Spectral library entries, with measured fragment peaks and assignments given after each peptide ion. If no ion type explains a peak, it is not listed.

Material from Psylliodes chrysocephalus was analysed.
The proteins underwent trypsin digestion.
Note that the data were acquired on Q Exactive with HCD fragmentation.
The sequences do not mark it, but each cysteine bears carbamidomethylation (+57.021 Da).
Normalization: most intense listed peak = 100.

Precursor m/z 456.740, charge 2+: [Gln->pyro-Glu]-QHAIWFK
84.045 6 [a1]; 84.081 50 [imm(K-NH3)]; 86.097 100 [imm(L/I)]
101.071 5 [imm(Q)]; 101.108 2 [imm(K)]; 110.072 20 [imm(H)]
120.081 67 [imm(F)]; 129.102 57 [y1-H2O]; 130.086 38 [y1-NH3]
147.113 61 [y1]; 157.134 2 [int. AI-CO]; 159.092 12 [imm(W)]
185.129 3 [int. AI]; 221.103 44 [a2]; 249.098 79 [b2]
272.173 3 [int. IW-CO]; 292.141 6 [a3]; 294.181 38 [y2]
300.171 5 [int. IW]; 306.160 8 [int. WF-CO]; 320.135 63 [b3]
334.155 3 [int. WF]; 371.210 6 [int. AIW]; 401.224 8 [y6²⁺]
405.224 27 [a4]; 433.219 32 [b4]; 480.260 27 [y3]
593.343 9 [y4]; 619.299 7 [b5]; 664.380 17 [y5]
766.370 5 [b6]
Confidence: 99%

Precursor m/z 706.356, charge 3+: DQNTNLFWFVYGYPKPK
147.113 8 [y1]; 159.092 58 [imm(W)]; 200.139 7 [int. NL-CO]
216.098 42 [a2]; 219.150 10 [int. FV-CO]; 226.082 17 [b2-H2O]
226.155 83 [y2-H2O]; 227.066 31 [b2-NH3]; 228.134 6 [int. NL]
244.093 56 [b2]; 244.165 50 [y2]; 247.145 6 [int. FV]
306.160 12 [int. FW-CO]; 329.182 12 [int. TNL]; 330.140 13 [a3]
334.154 20 [int. FW]; 341.109 6 [b3-NH3]; 358.132 6 [b3]
372.262 6 [y3]; 375.203 9 [int. NLF]; 389.219 6 [int. YPK]
426.735 11 [y7²⁺]; 441.169 6 [b4-H2O]; 443.225 28 [int. NTNL]
469.313 71 [y4]; 476.262 6 [y8²⁺]; 481.219 5 [int. FWF]
632.376 17 [y5]; 642.840 6 [y10²⁺]; 669.281 9 [b6-NH3]
686.306 13 [b6]; 689.398 73 [y6]; 716.376 6 [y11²⁺]
716.878 7 [y11²⁺ 13C]; 816.355 15 [b7-NH3]; 833.374 11 [b7]
852.461 100 [y7]; 880.467 7 [y14²⁺]; 937.489 8 [y15²⁺]
951.531 50 [y8]; 1002.431 10 [b8-NH3]; 1019.451 7 [b8]
1149.495 6 [b9-NH3]; 1284.680 32 [y10]; 1431.746 21 [y11]
Confidence: 99%

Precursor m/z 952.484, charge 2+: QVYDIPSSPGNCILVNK
136.076 9 [imm(Y)]; 147.112 3 [y1]; 200.139 25 [a2]
210.124 5 [b2-H2O]; 211.107 3 [b2-NH3]; 228.134 24 [b2]
244.129 1 [y2-NH3]; 261.156 12 [y2]; 279.097 20 [int. YD]
360.224 7 [y3]; 373.186 3 [b3-H2O]; 374.170 8 [b3-NH3]
378.164 6 [int. VYD]; 391.197 6 [b3]; 392.184 3 [int. YDI]
473.307 6 [y4]; 488.214 25 [b4-H2O]; 489.198 28 [b4-NH3]
491.249 3 [int. VYDI]; 506.224 42 [b4]; 507.772 1 [y9²⁺]
542.236 1 [int. PGNCI]; 586.389 1 [y5]; 591.313 11 [a5]
601.296 10 [b5-H2O]; 619.311 13 [b5]; 643.334 11 [y12²⁺]
655.321 3 [int. PGNCIL]; 746.420 3 [y6]; 785.375 1 [b7-H2O]
917.482 1 [y8]; 943.483 6 [precursor-H2O²⁺]; 943.988 7 [precursor-H2O²⁺ 13C]
997.512 3 [y9-NH3]; 1014.540 24 [y9]; 1101.569 7 [y10]
1140.544 3 [b11-H2O]; 1188.605 5 [y11]; 1267.649 3 [y12-H2O]
1268.639 7 [y12-NH3]; 1285.656 100 [y12]; 1398.740 6 [y13]
1513.765 6 [y14]; 1676.836 8 [y15]
Confidence: 99%

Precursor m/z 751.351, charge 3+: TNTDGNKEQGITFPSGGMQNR
171.113 1 [int. GI]; 172.072 7 [int. GN]; 175.119 4 [y1]
185.092 3 [int. PS]; 199.071 2 [b2-NH3]; 216.098 16 [b2]
317.144 3 [b3]; 417.219 1 [y3]; 423.698 48 [y8²⁺]
432.170 2 [b4]; 488.218 1 [y9-H2O²⁺]; 497.233 12 [y9²⁺]
514.226 1 [b10-H2O²⁺]; 514.717 4 [b10-NH3²⁺]; 523.230 3 [b10²⁺]
548.257 1 [y4]; 570.766 1 [b11-H2O²⁺]; 571.265 2 [b11-NH3²⁺]
579.767 1 [b11²⁺]; 605.275 9 [y5]; 621.292 8 [b12-H2O²⁺]
630.299 6 [b12²⁺]; 662.306 10 [y6]; 695.319 2 [b13-NH3²⁺]
749.336 21 [y7]; 828.379 3 [y8-H2O]; 829.361 4 [y8-NH3]
842.374 1 [b8-H2O]; 846.388 100 [y8]; 910.926 1 [y17²⁺]
968.450 3 [y18²⁺]; 971.390 1 [b9-NH3]; 975.454 1 [y9-H2O]
988.426 3 [b9]; 993.452 14 [y9]; 1010.450 1 [y19-NH3²⁺]
1018.971 6 [y19²⁺]; 1028.417 3 [b10-NH3]; 1045.458 9 [b10]
1094.503 17 [y10]; 1158.524 4 [b11]; 1241.561 3 [b12-H2O]
1264.587 2 [y12]; 1388.623 1 [b13-H2O]; 1406.654 2 [b13]
Confidence: 99%

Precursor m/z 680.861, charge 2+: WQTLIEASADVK
129.102 11 [y1-H2O]; 130.086 5 [y1-NH3]; 147.113 15 [y1]
159.092 100 [imm(W)]; 187.143 3 [int. TL-CO]; 212.102 2 [int. QT-H2O]
215.138 6 [int. TL]; 230.113 2 [int. QT]; 243.133 6 [int. IE]
246.181 26 [y2]; 274.103 3 [int. SAD]; 287.151 7 [a2]
298.118 49 [b2-NH3]; 314.170 1 [int. IEA]; 315.145 38 [b2]
328.222 1 [int. TLI]; 345.141 2 [int. ASAD]; 361.208 7 [y3]
398.182 9 [b3-H2O]; 399.166 6 [b3-NH3]; 416.191 12 [b3]
432.246 6 [y4]; 511.265 5 [b4-H2O]; 519.277 12 [y5]
578.810 7 [y11-H2O²⁺]; 590.313 18 [y6]; 672.344 1 [precursor-NH3²⁺]
701.345 4 [y7-H2O]; 719.356 28 [y7]; 832.443 28 [y8]
945.527 19 [y9]; 1046.573 55 [y10]; 1157.603 18 [y11-NH3]
Confidence: 99%

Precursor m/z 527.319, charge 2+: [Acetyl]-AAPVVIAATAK
74.061 3 [imm(T)]; 84.081 12 [imm(K-NH3)]; 86.097 84 [imm(L/I)]
114.056 3 [b1]; 129.102 18 [y1-H2O]; 130.087 6 [y1-NH3]
141.102 8 [int. AP-CO]; 147.113 14 [y1]; 169.098 8 [int. AP]
169.133 73 [int. PV-CO]; 185.092 15 [b2]; 197.129 62 [int. PV]
200.139 5 [y2-H2O]; 201.123 5 [y2-NH3]; 218.151 2 [y2]
254.150 6 [a3]; 268.165 8 [int. APV]; 282.145 9 [b3]
296.197 18 [int. PVV]; 319.197 5 [y3]; 353.219 6 [a4]
367.232 2 [int. APVV]; 381.211 6 [b4]; 390.234 7 [y4]
409.280 2 [int. PVVI]; 426.270 3 [y9-H2O²⁺]; 435.276 100 [y9²⁺]
461.272 17 [y5]; 470.793 4 [y10²⁺]; 574.356 31 [y6]
673.424 66 [y7]; 772.492 20 [y8]; 869.544 18 [y9]
Confidence: 99%